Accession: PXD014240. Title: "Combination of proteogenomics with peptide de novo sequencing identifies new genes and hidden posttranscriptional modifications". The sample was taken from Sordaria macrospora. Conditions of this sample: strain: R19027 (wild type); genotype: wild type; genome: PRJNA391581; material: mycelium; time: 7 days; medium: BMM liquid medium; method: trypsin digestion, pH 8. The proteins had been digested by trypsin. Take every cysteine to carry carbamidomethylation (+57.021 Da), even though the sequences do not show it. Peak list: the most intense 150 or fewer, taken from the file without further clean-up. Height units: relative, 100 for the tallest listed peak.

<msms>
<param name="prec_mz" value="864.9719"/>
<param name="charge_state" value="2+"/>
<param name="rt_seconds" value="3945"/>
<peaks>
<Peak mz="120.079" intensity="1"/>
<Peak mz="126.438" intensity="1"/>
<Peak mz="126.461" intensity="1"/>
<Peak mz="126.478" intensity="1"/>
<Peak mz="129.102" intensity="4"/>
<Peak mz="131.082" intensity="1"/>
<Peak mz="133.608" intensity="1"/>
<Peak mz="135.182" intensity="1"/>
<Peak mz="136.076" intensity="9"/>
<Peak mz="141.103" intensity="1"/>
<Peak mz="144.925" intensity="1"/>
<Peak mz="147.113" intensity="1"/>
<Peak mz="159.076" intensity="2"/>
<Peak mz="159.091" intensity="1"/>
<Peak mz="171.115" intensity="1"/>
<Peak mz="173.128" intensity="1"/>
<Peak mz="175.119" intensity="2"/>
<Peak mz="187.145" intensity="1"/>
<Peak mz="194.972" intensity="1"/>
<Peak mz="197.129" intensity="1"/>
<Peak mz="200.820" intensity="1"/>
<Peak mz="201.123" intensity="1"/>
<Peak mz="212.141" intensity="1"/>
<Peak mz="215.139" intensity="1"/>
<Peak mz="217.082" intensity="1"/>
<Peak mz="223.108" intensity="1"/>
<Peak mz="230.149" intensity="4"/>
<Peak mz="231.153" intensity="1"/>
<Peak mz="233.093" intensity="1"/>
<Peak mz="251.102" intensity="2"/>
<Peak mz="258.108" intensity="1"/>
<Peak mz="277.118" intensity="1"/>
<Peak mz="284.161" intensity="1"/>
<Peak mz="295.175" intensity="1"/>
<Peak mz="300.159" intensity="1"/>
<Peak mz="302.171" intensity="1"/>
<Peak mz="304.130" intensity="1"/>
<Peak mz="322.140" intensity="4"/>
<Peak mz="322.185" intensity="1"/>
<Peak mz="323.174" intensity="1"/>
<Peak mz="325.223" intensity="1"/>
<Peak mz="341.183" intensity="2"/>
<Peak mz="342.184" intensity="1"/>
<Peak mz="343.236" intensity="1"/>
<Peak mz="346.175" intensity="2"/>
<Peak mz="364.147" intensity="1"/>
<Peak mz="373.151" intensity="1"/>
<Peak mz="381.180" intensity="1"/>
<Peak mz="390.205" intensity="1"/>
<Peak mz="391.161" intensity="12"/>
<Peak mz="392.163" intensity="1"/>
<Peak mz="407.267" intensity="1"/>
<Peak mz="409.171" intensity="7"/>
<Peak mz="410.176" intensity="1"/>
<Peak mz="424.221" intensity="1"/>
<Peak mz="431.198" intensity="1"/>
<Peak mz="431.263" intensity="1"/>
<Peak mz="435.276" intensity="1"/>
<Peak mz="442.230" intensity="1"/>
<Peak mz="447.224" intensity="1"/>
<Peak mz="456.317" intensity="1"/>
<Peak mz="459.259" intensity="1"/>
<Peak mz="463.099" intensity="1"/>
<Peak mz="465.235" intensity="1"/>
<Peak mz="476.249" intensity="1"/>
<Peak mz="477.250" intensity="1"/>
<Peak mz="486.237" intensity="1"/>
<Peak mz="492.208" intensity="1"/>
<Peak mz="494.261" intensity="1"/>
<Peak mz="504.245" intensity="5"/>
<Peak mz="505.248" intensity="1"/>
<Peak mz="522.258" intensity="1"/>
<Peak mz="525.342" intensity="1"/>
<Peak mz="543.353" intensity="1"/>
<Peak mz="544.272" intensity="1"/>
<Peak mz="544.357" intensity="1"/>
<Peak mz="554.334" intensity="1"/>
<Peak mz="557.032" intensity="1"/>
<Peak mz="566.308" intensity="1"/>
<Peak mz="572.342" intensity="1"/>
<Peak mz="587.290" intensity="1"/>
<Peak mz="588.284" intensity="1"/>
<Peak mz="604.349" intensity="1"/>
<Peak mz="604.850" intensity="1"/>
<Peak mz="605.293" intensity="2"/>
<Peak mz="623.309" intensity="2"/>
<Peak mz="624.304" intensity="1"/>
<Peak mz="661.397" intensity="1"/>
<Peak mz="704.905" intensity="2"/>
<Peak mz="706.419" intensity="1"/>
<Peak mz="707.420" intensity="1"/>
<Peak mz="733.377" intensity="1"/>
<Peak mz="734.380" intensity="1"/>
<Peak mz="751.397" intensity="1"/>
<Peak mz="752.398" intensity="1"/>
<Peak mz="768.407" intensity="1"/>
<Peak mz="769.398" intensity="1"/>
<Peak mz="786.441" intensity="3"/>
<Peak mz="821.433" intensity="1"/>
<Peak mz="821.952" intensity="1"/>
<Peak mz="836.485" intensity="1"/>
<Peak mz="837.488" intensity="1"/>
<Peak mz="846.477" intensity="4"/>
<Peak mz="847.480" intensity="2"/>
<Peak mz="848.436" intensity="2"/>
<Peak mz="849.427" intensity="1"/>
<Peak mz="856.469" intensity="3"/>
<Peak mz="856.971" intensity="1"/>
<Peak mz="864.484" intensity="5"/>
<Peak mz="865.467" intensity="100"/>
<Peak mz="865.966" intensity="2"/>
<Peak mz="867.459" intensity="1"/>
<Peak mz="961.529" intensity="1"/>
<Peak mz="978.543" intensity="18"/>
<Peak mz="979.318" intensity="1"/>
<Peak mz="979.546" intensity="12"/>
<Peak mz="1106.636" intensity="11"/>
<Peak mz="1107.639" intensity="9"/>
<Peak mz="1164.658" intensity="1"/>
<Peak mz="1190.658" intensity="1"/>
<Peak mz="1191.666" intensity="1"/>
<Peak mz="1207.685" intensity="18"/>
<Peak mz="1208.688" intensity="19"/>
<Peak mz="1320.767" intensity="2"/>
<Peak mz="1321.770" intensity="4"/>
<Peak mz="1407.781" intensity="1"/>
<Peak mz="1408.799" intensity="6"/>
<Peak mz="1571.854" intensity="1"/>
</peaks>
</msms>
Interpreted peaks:
imm F	120.079
a2	131.082
imm Y	136.076
b2	159.076
internal SI-CO	173.128
y1	175.119
internal IT-CO	187.145
internal IT-H2O	197.129
internal SI	201.123
internal TK-H2O	212.141
internal IT	215.139
internal YS-CO	223.108
internal TK	230.149
internal TK 13C	231.153
internal YS-H2O	233.093
internal YS	251.102
internal SIT-H2O	284.161
internal SIT	302.171
b3-H2O	304.130
b3	322.140
y2	322.185
internal ITK-H2O	325.223
internal ITK	343.236
b4-H2O	391.161
b4-H2O 13C	392.163
b4	409.171
b4 13C	410.176
internal PTTM	431.198
y3	435.276
internal TTML	447.224
internal ITKL	456.317
internal YSIT	465.235
a5	494.261
b5-H2O	504.245
b5-H2O 13C	505.248
b5	522.258
y4	566.308
y10++	604.349
b6-H2O	605.293
b6	623.309
b7-H2O	733.377
b7-H2O 13C	734.380
b7	751.397
b7 13C	752.398
y6	768.407
b14-NH3++	769.398
b8-H2O	846.477
b8-H2O 13C	847.480
y7-NH3	848.436
p-NH3++	856.469
p-NH3++ 13C	856.971
b9	961.529
y8	978.543
y8 13C	979.546
y9	1106.636
y9 13C	1107.639
y10-NH3	1190.658
y10-NH3 13C	1191.666
y10	1207.685
y10 13C	1208.688
y11	1320.767
y11 13C	1321.770
Likeliest peptide: SAYSITKLPTTMLFR
Certainty: almost certain
Elemental formula: C79H129N19O22S
Protein: PITH domain-containing protein (SMACR_05952, A0A8S8ZSY9)
Residues the ladder does not order: S1-A2, L8-P9